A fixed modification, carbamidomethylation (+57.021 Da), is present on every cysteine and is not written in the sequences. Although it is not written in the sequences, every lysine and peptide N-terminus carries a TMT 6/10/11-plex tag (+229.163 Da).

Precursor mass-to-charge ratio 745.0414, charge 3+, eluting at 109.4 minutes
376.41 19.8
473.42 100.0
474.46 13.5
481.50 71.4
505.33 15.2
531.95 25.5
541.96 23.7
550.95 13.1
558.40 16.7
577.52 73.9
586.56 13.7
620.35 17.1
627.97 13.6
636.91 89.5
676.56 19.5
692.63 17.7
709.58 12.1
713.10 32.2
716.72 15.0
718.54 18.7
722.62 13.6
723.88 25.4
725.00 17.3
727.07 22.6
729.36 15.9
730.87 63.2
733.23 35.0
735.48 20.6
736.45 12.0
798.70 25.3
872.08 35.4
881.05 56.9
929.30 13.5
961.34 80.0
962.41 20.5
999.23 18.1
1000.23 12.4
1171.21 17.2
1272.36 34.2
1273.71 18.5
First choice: EDGGYTFTATPEDFPK
Conf.: 0.99
Error: +1.4 ppm
Bond coverage: 7 of 15
Protein: Transducin beta-like protein 2 (TBL2, Q9Y4P3)
Residues the ladder does not order: E1-F7, P11-E12, P15-K16
Peak assignments: y2 at 473.42, b10^2 at 636.91, y6 at 961.34, b9-18^2 at 577.52, y6^2 at 481.50, b14^2 at 881.05, b14-18^2 at 872.08, b10 at 1272.36, y7^2 at 531.95, b8-18^2 at 541.96, y4 at 735.48, y6 iso1 at 962.41, y1 or b5^2 at 376.41, b11-18^2 at 676.56, b7 at 999.23, y3 at 620.35, y8-18^2 at 558.40, b9^2 at 586.56, b10-18^2 at 627.97, y2 iso1 at 474.46, b8^2 at 550.95, b7 iso1 at 1000.23, y4 iso1 at 736.45

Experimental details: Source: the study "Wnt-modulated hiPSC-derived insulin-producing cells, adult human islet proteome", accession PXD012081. organism=Homo sapiens. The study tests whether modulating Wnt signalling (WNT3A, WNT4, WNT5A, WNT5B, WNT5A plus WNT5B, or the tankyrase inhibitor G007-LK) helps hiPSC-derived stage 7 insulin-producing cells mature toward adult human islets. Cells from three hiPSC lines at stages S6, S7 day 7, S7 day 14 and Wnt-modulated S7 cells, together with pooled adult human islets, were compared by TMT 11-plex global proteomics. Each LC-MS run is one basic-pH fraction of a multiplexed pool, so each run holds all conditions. For digestion, trypsin was used. Note that the data were acquired on Orbitrap Fusion with CID fragmentation. Fragment masses are of low resolution, good to about 0.5 m/z.